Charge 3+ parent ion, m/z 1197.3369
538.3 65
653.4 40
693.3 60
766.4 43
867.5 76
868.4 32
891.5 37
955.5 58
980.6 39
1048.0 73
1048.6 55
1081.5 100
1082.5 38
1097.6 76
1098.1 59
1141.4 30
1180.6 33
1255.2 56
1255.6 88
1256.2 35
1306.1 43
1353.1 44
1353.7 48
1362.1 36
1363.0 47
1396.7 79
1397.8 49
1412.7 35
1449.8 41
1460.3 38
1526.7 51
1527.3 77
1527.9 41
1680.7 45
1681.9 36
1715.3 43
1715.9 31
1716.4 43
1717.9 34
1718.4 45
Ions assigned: y2+ 538.3, y3+ 653.4, y4+ 766.4, y5+ 867.5, y6+ 980.6, y7+ 1081.5, y8+ 1180.6, y10+ 1396.7, y21++ 1449.8, b3+ 693.3, b10++ 891.5, b11++ 955.5, b13++ 1048.0, b14++ 1097.6, b15++ 1141.4, b17++ 1255.6, b18++ 1306.1, b19++ 1362.1, b20++ 1412.7, b22++ 1527.3, y5+ iso1 868.4, y7+ iso1 1082.5, y10+ iso1 1397.8
Proposed sequence: [+304.2071]-LC[+57.0215]DLNK[+304.2071]TSQIQGQVSEVTLTLDSK[+304.2071]
ID confidence: very strong
Modifications: a TMTpro tag on the N-terminus, carbamidomethylation on C2, a TMTpro tag on K6 and a TMTpro tag on K24; Error: +1.0 ppm; Explained intensity: 62%; Cleavages seen: 13 of 23; Neutral mass: 3588.989 Da; Order taken from the database: L1-D3, L4-I10, G12-Q13, S23-K24

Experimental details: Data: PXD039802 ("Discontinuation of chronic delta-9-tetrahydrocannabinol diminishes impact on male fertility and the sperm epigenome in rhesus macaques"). Sample species: Macaca mulatta. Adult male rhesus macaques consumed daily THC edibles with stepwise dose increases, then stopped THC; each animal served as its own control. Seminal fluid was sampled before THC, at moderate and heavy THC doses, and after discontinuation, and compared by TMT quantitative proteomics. Sample conditions: run type: fraction series; material: seminal fluid; mixed conditions: pre-THC, moderate THC, heavy THC and post-discontinuation samples plus pooled reference. For digestion, trypsin was used. Instrument of acquisition: Orbitrap Fusion. Fragment tolerance: 0.5 m/z.